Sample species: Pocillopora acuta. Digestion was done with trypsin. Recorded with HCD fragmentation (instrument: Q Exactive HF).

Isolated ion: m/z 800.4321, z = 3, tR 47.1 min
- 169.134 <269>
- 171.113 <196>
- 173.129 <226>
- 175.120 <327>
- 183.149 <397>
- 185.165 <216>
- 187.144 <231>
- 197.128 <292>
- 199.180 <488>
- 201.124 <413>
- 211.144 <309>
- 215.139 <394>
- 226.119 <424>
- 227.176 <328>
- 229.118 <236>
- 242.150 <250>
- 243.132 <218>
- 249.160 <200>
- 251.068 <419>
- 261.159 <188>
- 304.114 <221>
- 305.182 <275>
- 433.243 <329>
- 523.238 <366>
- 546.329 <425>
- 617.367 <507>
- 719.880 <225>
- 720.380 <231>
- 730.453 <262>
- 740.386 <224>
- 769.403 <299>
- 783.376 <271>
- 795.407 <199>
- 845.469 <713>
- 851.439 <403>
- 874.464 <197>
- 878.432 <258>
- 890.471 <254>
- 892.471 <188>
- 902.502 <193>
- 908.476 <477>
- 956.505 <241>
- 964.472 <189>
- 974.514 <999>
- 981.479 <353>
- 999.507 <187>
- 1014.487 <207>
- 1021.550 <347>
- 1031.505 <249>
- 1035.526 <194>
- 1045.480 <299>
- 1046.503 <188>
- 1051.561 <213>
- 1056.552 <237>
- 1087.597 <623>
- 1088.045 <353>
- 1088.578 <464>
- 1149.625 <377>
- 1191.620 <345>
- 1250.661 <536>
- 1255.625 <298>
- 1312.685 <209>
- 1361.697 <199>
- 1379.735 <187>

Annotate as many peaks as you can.
| m/z | ion |
|---|---|
| 305.182 | y3 +SAK |
| 433.243 | y4 +Q |
| 546.329 | y5 +I |
| 617.367 | y6 +A |
| 730.453 | y7 +I |
| 845.469 | y8 +D |
| 974.514 | y9 +E |
| 1087.597 | y10 +L |
| 1250.661 | y11 +Y |
| 171.113 | b2 +GL |
| 908.476 | b9 |
| 1021.550 | b10 +L |
| 1149.625 | b11 +Q |
| 1312.685 | b12 +Y |
| 201.124 | y2-NH3 |
| 956.505 | y9-H2O |
| 1361.697 | y12-NH3 |
| 890.471 | b9-H2O |
| 769.403 | b14-NH3 2+ |

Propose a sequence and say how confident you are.
GLKPPAENTLQYLEDIAIQSAK (secure)

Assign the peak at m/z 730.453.
The peak at m/z 730.453 comes from y7, that is, the last 7 residues (IAIQSAK), charge 1+.

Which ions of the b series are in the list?
b2, b9, b10, b11 and b12.